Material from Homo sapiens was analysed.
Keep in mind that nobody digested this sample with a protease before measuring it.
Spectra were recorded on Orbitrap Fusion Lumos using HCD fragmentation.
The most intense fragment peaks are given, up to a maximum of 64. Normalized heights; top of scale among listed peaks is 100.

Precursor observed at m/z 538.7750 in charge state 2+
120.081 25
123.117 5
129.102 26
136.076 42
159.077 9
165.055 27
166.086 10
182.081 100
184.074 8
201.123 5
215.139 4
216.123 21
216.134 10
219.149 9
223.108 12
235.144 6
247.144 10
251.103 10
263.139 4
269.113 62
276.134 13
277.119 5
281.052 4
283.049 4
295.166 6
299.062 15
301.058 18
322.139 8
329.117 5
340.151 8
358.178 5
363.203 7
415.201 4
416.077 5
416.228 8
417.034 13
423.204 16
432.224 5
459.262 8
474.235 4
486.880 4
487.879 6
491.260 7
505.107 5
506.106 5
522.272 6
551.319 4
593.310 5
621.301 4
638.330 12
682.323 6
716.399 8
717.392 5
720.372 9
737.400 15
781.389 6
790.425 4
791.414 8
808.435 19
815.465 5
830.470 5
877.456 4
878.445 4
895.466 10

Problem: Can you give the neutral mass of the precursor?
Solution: Result 1075.535 Da; calc: (m/z − 1.00728) × 2.

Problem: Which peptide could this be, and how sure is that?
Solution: SKFQFVASY - probable, 95%; else KSFQFVASY - outside chance, 5%

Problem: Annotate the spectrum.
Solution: 120.081 imm F; 136.076 imm Y; 159.077 AS internal; 182.081 y(1); 216.134 b(2); 219.149 FV-CO internal; 247.144 FV internal; 251.103 y(2)-H2O; 269.113 y(2); 276.134 FQ internal; 322.139 y(3)-H2O; 340.151 y(3); 363.203 b(3); 423.204 FQF internal; 474.235 b(4)-NH3; 491.260 b(4); 522.272 FQFV internal; 621.301 b(5)-NH3; 638.330 b(5); 720.372 b(6)-NH3; 737.400 b(6); 790.425 b(7)-H2O; 791.414 b(7)-NH3; 808.435 b(7); 877.456 b(8)-H2O; 878.445 b(8)-NH3; 895.466 b(8)

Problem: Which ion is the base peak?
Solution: Peak at m/z 182.081, assigned y(1): the last residue (Y), charge 1+.

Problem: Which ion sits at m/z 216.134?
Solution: What appears at m/z 216.134 is b(2), namely the first 2 residues (SK), charge 1+.

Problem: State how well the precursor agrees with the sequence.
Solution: The m/z should be 538.7742 in theory, so the error is +1.5 ppm.

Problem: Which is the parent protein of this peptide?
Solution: EH domain-binding protein 1 (EHBP1, Q8NDI1), residues 16 to 24.